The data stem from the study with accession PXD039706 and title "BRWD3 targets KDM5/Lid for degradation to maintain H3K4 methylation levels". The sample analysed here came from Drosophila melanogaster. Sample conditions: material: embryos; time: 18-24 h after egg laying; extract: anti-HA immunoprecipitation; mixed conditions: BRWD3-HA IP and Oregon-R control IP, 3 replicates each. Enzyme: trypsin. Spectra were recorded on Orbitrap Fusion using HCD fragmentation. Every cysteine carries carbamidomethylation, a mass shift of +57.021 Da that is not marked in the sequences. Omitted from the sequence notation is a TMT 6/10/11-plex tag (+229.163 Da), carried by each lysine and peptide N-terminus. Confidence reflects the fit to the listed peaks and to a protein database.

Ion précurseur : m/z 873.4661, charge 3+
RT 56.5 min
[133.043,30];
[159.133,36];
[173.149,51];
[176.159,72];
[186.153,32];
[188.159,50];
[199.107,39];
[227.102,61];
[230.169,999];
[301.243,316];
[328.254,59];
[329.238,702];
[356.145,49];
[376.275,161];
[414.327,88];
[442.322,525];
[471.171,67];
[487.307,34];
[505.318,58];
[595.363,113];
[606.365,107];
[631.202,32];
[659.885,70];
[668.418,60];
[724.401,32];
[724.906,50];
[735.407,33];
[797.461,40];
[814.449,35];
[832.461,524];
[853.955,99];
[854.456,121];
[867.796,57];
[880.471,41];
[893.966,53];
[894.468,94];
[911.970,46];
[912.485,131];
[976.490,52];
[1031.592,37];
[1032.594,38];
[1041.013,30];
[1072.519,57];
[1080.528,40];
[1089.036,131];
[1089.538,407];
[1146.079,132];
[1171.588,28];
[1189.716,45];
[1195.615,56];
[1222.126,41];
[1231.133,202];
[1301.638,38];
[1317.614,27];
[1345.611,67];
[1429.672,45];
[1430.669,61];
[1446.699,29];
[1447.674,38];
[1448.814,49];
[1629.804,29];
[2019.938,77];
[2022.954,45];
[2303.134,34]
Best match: VLPEEDCVEEKPETEK (0.99)
Molecular formula: C105[13C]12H191N22[15N]3O39S; Precursor mass error: -0.0 ppm; Cleavages seen: 14 of 15; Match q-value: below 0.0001; Neutral mass: 2617.376 Da; Order taken from the database: P3-E4
Explained peaks: 133.043: Imm-C(cam), 199.107: internal PE-CO, 227.102: internal PE, 230.169: cleaved tag, 301.243: a1, 329.238: b1, 356.145: internal PEE, 376.275: y1, 414.327: a2, 442.322: b2, 471.171: internal PEED, 487.307: y2-H2O, 505.318: y2, 595.363: y6++, 606.365: y3, 631.202: internal PEEDC, 659.885: y7++, 668.418: b4, 724.401: y8++, 724.906: y8++ iso1, 735.407: y4, 797.461: b5, 814.449: y5-H2O, 832.461: y5, 853.955: y10++, 854.456: y10++ iso1, 867.796: parent-NH3+++, 893.966: b11++, 894.468: b6-H2O, 912.485: b6, 1072.519: b7, 1080.528: y14-NH3++, 1089.036: y14++, 1171.588: b8, 1189.716: y6, 1429.672: b10, 1430.669: b10 iso1